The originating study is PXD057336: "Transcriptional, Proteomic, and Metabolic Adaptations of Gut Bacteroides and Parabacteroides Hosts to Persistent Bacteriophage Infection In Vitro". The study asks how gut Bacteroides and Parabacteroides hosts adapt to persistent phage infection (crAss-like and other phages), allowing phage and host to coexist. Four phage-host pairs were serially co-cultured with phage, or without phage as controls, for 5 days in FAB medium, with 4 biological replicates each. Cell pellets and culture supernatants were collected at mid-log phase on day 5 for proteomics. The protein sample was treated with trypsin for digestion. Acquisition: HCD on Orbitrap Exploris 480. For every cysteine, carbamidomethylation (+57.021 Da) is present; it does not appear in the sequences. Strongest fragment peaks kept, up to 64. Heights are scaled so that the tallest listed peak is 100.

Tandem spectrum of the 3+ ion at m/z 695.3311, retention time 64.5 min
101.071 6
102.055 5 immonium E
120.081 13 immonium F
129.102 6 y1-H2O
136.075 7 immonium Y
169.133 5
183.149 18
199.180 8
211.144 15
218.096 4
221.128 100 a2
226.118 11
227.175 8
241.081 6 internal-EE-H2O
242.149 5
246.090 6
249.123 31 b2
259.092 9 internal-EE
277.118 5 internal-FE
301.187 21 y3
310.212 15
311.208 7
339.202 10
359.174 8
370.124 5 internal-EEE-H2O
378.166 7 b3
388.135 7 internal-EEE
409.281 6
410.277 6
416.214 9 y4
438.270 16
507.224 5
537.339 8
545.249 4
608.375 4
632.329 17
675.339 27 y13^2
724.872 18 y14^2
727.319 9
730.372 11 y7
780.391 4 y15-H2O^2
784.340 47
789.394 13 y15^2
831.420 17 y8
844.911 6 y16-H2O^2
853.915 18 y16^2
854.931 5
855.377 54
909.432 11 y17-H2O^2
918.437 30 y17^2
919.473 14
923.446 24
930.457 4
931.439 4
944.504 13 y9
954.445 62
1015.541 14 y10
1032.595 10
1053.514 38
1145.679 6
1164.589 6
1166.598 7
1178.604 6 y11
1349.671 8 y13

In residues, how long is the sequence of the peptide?
19 residues in total.

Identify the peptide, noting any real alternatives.
TFEEEVGNYALTGKEN(deam)GPK
Conf.: 98%

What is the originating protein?
3-oxoacyl-[acyl-carrier-protein] synthase 2 (fabF_3, A0A6N2X0X3, Bacteroides intestinalis), residues 114 to 132 (other genes whose proteins hold it: 2).

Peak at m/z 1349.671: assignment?
You are looking at y13 at m/z 1349.671, which corresponds to the last 13 residues (GNYALTGKENGPK), charge 1+.

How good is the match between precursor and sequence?
The m/z calculates to 695.3321, so the error is -1.5 ppm.

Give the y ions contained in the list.
y3, y4, y7, y8, y9, y10, y11, y13, y14, y15, y16 and y17.